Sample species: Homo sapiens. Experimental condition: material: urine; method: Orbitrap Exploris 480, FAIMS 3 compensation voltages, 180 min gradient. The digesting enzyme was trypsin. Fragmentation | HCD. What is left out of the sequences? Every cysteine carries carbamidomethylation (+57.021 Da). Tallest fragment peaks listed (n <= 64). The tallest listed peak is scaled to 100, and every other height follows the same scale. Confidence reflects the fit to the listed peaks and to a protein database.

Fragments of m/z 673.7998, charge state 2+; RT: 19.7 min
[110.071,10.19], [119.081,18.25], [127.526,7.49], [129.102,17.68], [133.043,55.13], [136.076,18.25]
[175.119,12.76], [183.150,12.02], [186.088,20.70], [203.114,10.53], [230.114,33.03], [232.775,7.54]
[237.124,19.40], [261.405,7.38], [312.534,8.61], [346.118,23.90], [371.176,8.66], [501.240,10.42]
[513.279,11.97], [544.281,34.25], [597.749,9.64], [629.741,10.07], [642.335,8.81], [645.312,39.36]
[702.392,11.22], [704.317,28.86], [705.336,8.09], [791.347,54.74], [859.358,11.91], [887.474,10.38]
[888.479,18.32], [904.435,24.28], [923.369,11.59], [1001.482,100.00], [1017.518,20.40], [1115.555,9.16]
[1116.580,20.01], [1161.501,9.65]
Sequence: ANCPLSCPANSR (very high, 99%)
Modified residues: only the fixed ones; Molecular formula: C52H87N19O19S2; Mass error: -1.2 ppm; Share of listed intensity explained: 51%; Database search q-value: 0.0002; Protein: IgGFc-binding protein (FCGBP, Q9Y6R7); Protein's organism: Homo sapiens; Measured neutral mass: 1345.585 Da; Peptide ends: one end was not made by the enzyme
Peak assignments: C(cam) immonium = 133.043, y1 = 175.119, b2 = 186.088, b3 = 346.118, CPL internal = 371.176, y9^2 = 501.240, y5 = 544.281, y6 = 704.317, y7 = 791.347, y8 = 904.435, y9 = 1001.482, y10 = 1161.501